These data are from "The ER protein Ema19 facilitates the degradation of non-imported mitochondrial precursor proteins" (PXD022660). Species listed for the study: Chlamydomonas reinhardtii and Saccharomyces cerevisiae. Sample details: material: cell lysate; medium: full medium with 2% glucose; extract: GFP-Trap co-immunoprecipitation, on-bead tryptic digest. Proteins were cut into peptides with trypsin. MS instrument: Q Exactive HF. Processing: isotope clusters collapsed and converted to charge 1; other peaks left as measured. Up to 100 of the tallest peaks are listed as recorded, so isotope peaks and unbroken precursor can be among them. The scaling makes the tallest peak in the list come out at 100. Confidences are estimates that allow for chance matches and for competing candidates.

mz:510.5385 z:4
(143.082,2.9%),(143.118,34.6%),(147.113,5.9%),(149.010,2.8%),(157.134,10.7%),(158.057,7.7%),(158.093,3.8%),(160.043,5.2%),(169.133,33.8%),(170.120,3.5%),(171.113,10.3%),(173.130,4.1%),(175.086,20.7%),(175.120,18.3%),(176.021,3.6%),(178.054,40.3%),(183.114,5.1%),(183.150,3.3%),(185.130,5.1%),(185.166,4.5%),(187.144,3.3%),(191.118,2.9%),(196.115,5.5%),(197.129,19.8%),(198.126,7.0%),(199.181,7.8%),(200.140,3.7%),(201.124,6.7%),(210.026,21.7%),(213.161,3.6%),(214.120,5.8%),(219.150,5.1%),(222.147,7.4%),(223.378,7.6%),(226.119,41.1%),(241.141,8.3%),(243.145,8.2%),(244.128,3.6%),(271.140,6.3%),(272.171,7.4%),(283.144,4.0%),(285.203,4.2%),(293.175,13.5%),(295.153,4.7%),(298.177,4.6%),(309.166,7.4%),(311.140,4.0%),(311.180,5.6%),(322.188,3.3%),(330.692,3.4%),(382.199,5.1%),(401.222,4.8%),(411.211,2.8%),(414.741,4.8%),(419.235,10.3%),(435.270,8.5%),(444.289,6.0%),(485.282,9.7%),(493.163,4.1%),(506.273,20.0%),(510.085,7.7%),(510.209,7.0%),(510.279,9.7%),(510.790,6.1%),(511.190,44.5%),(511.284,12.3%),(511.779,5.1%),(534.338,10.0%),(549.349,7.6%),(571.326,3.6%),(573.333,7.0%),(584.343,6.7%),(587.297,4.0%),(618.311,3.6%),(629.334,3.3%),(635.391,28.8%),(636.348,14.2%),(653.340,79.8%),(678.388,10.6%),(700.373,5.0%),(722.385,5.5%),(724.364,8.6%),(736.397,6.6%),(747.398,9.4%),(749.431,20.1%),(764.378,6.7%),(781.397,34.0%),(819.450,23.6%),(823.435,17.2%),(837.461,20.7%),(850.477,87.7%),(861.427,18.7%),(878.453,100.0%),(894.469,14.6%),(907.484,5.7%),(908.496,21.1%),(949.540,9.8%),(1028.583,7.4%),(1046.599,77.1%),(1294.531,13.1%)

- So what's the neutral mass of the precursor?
  The neutral mass is 2038.125 Da, from (m/z − 1.00728) × 4.

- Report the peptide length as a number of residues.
  Residue count: 18.

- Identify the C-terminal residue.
  K = lysine.

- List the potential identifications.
  GLADKVYFVPVTAEFVRK
Probability: 0.99
Runners-up: -

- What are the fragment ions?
  a2	143.118
y1	147.113
b2	171.113
y2-H2O	285.203
int(PVT)	298.177
y5-H2O++	330.692
prec-NH3++++	506.273
y4	549.349
y10++	573.333
b6	584.343
y5	678.388
b7	747.398
y6	749.431
y7	850.477
b8	894.469
y8	949.540
y9-H2O	1028.583
y9	1046.599

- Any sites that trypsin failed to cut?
  2, C-terminal to K5 and R17.

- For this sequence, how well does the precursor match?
  That is an error of -0.1 ppm, since the calculated m/z is 510.5386.